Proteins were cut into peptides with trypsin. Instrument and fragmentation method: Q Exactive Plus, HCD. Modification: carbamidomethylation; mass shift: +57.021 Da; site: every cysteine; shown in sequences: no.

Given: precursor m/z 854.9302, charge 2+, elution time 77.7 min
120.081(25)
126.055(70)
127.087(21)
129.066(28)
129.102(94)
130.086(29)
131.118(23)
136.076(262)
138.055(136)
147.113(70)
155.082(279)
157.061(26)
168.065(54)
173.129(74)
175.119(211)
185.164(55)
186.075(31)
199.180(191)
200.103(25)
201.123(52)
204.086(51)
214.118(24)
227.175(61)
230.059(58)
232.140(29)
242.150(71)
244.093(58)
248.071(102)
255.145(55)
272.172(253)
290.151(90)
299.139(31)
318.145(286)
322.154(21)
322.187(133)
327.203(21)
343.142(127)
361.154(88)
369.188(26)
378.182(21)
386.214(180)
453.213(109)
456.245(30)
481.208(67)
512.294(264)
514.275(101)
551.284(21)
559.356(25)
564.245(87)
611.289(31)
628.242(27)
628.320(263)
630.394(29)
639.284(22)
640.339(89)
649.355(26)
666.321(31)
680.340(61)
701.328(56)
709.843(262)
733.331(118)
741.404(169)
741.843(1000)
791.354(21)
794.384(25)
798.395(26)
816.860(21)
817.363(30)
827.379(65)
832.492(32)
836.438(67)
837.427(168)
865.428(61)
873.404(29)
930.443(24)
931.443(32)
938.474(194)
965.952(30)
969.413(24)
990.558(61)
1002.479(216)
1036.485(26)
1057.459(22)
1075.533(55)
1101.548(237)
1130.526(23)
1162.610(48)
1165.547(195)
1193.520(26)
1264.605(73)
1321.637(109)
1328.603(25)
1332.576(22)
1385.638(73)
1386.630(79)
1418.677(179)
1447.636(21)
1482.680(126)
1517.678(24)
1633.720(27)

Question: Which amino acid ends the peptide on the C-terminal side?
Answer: It is arginine (R).

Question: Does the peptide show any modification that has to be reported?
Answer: Yes, this peptide has oxidation on M7.

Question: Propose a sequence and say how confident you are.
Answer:
#1 LLPGYYM(+15.99)NLNQNPR (prob. 99%)

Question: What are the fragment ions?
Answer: 175.119 y1 | 272.172 y2 | 386.214 y3 | 514.275 y4 | 628.320 y5 | 741.404 y6 | 1002.479 y8 | 1165.547 y9 | 1328.603 y10 | 1385.638 y11 | 1482.680 y12 | 741.843 y12++ | 798.395 y13++ | 227.175 b2 | 255.145 y2-NH3 | 369.188 y3-NH3 | 611.289 y5-NH3 | 1101.548 y9-CH4SO | 1264.605 y10-CH4SO | 1321.637 y11-CH4SO | 1418.677 y12-CH4SO | 709.843 y12-CH4SO++ | 733.331 y12-NH3++ | 199.180 a2 | 127.087 internal PG-CO | 155.082 internal PG | 318.145 internal PGY | 481.208 internal PGYY | 628.242 internal PGYYM(+15.99) | 136.076 Imm-Y | 1386.630 y11 M+1

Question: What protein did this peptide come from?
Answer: Phosphatidylinositol 4-phosphate 5-kinase type-1 alpha (Pip5k1a, P70182), residues 192 to 205; the same sequence is also encoded elsewhere (other genes: 2).

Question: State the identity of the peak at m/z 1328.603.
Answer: m/z 1328.603 is labelled y10, which refers to the last 10 residues (YYMNLNQNPR), charge 1+.

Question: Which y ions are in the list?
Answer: y1, y2, y3, y4, y5, y6, y8, y9, y10, y11, y12 and y13.